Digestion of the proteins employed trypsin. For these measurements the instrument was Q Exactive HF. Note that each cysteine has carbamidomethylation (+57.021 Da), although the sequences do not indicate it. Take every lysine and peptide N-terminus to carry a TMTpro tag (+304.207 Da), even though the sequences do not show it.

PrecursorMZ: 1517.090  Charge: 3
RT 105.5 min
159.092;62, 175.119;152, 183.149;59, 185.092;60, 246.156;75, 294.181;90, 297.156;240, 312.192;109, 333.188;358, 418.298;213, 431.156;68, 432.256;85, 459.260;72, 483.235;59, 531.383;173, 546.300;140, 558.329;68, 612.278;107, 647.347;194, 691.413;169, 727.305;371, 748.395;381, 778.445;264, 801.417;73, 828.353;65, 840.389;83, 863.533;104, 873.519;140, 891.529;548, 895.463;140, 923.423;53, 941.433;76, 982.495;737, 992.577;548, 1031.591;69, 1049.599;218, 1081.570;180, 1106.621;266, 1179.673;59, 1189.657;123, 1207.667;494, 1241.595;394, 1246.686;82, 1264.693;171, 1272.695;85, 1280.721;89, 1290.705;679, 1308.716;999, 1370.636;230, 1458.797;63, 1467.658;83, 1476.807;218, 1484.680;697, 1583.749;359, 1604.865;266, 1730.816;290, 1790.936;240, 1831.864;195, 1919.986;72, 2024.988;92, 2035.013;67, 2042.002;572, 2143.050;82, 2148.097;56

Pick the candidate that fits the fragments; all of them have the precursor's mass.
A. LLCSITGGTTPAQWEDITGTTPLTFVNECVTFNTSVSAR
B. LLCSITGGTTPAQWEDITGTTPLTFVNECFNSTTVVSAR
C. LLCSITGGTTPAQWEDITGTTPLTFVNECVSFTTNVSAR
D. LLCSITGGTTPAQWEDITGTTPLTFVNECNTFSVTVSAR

LLCSITGGTTPAQWEDITGTTPLTFVNECVSFTTNVSAR, choice C. For the b and y ions, the match counts are 30 for A, 29 for B, 34 for C and 29 for D.

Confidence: confident
What each peak is: 175.12 = y1, 246.16 = y2, 333.19 = y3, 432.26 = y4, 546.30 = y5, 647.35 = y6, 748.40 = y7, 895.46 = y8, 982.50 = y9, 1081.57 = y10, 1241.60 = y11, 1370.64 = y12, 1484.68 = y13, 1583.75 = y14, 1730.82 = y15, 1831.86 = y16, 2042.00 = y18, 2143.05 = y19, 418.30 = b1, 531.38 = b2, 691.41 = b3, 778.45 = b4, 891.53 = b5, 992.58 = b6, 1049.60 = b7, 1106.62 = b8, 1207.67 = b9, 1308.72 = b10, 1476.81 = b12, 1604.87 = b13, 1790.94 = b14, 1919.99 = b15, 2035.01 = b16, 2148.10 = b17, 483.24 = y9-NH3++, 1467.66 = y13-NH3, 2024.99 = y18-NH3, 873.52 = b5-H2O, 1031.59 = b7-H2O, 1189.66 = b9-H2O, 1290.71 = b10-H2O, 1458.80 = b12-H2O, 863.53 = a5, 1179.67 = a9, 1280.72 = a10, 294.18 = internal TPL-H2O, 297.16 = internal PAQ, 312.19 = internal TPL, 431.16 = internal WED, 459.26 = internal PLTF, 558.33 = internal PLTFV, 612.28 = internal PAQWE, 727.31 = internal PAQWED, 159.09 = imm(W)